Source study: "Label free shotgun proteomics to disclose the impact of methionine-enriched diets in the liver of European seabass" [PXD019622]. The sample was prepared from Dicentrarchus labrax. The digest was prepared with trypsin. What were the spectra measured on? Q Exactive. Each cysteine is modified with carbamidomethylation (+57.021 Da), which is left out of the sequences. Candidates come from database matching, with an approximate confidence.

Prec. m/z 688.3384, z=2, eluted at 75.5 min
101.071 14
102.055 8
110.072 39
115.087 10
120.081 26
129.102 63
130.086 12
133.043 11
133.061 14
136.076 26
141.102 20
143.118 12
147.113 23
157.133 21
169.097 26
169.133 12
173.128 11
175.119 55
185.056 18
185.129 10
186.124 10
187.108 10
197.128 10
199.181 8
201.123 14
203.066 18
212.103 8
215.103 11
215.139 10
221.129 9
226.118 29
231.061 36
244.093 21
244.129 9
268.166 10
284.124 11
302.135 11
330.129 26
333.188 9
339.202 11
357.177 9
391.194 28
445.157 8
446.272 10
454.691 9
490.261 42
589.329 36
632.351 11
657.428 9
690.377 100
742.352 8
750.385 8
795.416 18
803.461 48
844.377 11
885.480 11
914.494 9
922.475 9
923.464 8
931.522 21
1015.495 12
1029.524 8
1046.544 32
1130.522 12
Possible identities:
* DDVDQLTVVTDR [0.99]
Calculated mass: 1374.6627 Da
Precursor error: -0.3 ppm
Explained intensity: 49%
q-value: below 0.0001
Neutral mass: 1374.662 Da
Peak identities:
175.12  y1
391.19  y3
490.26  y4
589.33  y5
690.38  y6
803.46  y7
931.52  y8
1046.54  y9
231.06  b2
330.13  b3
445.16  b4
914.49  y8-NH3
1029.52  y9-NH3
203.07  a2
302.14  a3
173.13  int. TV-CO
187.11  int. DV-CO
197.13  int. LT-H2O
201.12  int. TV
215.10  int. DV
215.14  int. LT
244.09  int. DQ
357.18  int. DQL
101.07  Q immonium